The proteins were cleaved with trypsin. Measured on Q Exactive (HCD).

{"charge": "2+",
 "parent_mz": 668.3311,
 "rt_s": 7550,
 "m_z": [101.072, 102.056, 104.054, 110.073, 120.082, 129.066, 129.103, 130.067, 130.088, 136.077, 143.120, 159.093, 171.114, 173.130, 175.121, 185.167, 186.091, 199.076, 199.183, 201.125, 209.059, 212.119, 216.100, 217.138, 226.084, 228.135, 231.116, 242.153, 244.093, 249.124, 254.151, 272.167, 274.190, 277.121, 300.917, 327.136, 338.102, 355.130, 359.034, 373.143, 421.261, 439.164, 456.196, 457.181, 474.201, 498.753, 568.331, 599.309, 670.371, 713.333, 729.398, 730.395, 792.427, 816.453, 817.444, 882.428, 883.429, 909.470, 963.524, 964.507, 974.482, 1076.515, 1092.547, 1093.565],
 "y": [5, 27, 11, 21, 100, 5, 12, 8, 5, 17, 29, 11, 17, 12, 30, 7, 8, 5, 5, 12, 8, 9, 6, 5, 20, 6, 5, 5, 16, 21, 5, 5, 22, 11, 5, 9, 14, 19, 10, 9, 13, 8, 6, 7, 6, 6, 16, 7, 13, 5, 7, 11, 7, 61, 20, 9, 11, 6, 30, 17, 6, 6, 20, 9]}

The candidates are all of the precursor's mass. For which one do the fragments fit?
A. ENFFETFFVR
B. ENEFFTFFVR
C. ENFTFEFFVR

B, sequence ENEFFTFFVR. Compare the matched b and y ions: 6 for A, 9 for B and 6 for C.

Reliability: near certain
Interpreted peaks:
* 102.056 = a1
* 120.082 = imm F
* 175.121 = y1
* 216.100 = a2
* 226.084 = b2-H2O
* 231.116 = int. FT-H2O
* 244.093 = b2
* 249.124 = int. FT
* 274.190 = y2
* 277.121 = int. EF
* 355.130 = b3-H2O
* 373.143 = b3
* 421.261 = y3
* 568.331 = y4
* 816.453 = y6
* 963.524 = y7
* 1092.547 = y8